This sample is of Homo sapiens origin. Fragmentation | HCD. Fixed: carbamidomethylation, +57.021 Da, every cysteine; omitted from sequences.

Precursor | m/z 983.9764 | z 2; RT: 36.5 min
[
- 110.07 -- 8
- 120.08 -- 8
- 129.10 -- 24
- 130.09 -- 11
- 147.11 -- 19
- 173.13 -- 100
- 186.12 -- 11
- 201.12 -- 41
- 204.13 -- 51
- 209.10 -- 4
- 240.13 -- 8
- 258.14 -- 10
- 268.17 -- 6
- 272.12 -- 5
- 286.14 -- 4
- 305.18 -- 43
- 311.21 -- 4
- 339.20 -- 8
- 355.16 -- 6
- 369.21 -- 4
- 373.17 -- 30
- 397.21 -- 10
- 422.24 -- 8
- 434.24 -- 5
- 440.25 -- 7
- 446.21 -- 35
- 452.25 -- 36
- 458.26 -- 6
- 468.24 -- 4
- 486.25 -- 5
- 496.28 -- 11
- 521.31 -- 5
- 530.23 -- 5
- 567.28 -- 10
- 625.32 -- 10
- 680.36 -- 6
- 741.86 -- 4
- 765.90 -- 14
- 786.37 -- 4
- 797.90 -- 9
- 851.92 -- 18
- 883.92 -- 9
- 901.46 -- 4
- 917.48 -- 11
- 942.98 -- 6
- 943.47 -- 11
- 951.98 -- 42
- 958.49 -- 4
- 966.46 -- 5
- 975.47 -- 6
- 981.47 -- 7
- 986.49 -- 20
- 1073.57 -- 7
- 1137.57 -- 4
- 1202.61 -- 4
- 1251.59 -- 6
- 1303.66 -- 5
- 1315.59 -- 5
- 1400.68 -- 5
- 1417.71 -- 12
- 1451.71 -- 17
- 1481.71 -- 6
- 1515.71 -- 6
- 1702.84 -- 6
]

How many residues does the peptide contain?
18 residues long.

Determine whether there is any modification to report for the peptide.
Yes, the peptide is modified: oxidation on M12.

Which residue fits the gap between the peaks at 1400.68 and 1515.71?
The residue matching the gap of 115.03 is aspartate (D), residue mass 115.03.

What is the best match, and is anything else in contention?
TVGDINTERPGM[Oxidation]LDFTGK
Chance of being right: 0.99

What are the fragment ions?
immonium F = 120.08, y1-H2O = 129.10, y1-NH3 = 130.09, y1 = 147.11, a2 = 173.13, y2-H2O = 186.12, b2 = 201.12, y2 = 204.13, b3-H2O = 240.13, b3 = 258.14, int(VGD) = 272.12, int(GDI) = 286.14, y3 = 305.18, b4-H2O = 355.16, b4 = 373.17, y4-H2O = 434.24, y4 = 452.25, a5 = 458.26, b5-H2O = 468.24, b5 = 486.25, int(PGM[Oxidation]LD) = 530.23, y5 = 567.28, y6 = 680.36, y14-CH4SO 2+ = 765.90, y14 2+ = 797.90, y16-CH4SO 2+ = 851.92, y16 2+ = 883.92, precursor-CH4SO 2+ = 951.98, a9 = 958.49, precursor-NH3 2+ = 975.47, y9 = 981.47, b9 = 986.49, y10-CH4SO = 1073.57, y10 = 1137.57, y11-CH4SO = 1202.61, y12-CH4SO = 1303.66, b13 = 1400.68, y13-CH4SO = 1417.71, b14-CH4SO = 1451.71, y13 = 1481.71, b14 = 1515.71, y16-CH4SO = 1702.84

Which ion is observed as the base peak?
m/z 173.13 is assigned as a2, that is, the first 2 residues (TV), charge 1+, minus CO.

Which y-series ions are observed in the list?
y1, y2, y3, y4, y5, y6, y9, y10, y13, y14 and y16.

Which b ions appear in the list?
b2, b3, b4, b5, b9, b13 and b14.

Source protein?
Acyl-CoA-binding protein (DBI, P07108), residues 36 to 53.